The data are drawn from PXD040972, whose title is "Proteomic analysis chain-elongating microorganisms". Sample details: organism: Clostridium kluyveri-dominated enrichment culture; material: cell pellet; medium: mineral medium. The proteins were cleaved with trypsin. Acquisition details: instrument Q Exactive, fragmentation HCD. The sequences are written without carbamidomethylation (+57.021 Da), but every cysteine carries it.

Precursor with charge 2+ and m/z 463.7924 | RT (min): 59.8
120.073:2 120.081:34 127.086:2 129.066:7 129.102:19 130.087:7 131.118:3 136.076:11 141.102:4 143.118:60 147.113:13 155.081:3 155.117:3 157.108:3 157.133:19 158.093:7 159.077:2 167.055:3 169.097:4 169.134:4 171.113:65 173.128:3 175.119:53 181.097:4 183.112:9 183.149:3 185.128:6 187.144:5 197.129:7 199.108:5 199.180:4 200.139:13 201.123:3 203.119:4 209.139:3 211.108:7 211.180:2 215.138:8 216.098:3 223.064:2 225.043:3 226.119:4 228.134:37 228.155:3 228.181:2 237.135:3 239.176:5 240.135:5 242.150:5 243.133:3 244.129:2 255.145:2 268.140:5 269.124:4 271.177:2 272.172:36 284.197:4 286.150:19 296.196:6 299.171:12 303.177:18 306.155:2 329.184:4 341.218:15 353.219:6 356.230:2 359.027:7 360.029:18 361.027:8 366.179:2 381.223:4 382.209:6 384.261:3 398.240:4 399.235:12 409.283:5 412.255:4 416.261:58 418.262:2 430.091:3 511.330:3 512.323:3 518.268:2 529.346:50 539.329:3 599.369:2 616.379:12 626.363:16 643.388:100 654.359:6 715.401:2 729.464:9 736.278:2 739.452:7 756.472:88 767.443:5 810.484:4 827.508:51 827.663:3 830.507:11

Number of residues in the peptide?
It contains 8 residues.

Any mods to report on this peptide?
No reportable modification.

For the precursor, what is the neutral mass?
925.570 Da, where the mass equals 2 times (m/z − 1.00728).

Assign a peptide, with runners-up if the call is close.
VALNILQR
Chance of being right: 0.99

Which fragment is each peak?
175.119 is y1 | 303.177 is y2 | 416.261 is y3 | 529.346 is y4 | 643.388 is y5 | 756.472 is y6 | 827.508 is y7 | 171.113 is b2 | 284.197 is b3 | 398.240 is b4 | 157.108 is y1-18 | 158.093 is y1-17 | 286.150 is y2-17 | 399.235 is y3-17 | 512.323 is y4-17 | 626.363 is y5-17 | 739.452 is y6-17 | 810.484 is y7-17 | 143.118 is a2 | 157.133 is int AL-28 | 185.128 is int AL | 200.139 is int LN-28 | 228.134 is int LN | 242.150 is int LQ | 299.171 is int ALN | 341.218 is int LNI | 412.255 is int ALNI

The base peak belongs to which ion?
m/z 643.388, ion y5, the last 5 residues (NILQR), charge 1+.